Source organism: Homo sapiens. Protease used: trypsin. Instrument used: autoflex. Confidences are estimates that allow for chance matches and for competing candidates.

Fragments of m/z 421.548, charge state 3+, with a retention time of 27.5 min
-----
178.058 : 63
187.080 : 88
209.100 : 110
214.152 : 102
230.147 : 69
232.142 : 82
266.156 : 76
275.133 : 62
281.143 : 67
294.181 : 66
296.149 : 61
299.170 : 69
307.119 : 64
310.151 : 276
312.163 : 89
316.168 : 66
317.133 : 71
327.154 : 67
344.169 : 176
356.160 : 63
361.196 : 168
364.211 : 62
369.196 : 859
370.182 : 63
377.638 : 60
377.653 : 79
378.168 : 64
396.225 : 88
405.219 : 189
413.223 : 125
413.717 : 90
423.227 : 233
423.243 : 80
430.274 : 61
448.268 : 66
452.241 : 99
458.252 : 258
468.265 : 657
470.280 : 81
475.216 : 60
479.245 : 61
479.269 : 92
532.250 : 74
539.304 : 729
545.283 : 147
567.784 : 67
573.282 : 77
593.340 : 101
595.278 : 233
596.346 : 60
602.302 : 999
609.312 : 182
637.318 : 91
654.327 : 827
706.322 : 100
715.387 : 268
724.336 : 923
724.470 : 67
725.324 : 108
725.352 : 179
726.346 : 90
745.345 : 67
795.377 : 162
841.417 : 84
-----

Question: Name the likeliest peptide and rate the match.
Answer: HATLWDAVGHR (confidence 0.99)

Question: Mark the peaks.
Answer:
  209.100 b2
  310.151 b3
  369.196 y3
  405.219 b4-H2O
  468.265 y4
  539.304 y5
  609.312 b5
  654.327 y6
  706.322 b6-H2O
  724.336 b6
  795.377 b7

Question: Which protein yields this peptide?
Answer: Echinoderm microtubule-associated protein-like 1 (EML1, O00423), residues 566 to 576.

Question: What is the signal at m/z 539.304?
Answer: The peak at m/z 539.304 comes from y5, that is, the last 5 residues (AVGHR), charge 1+.

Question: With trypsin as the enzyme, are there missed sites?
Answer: There are none.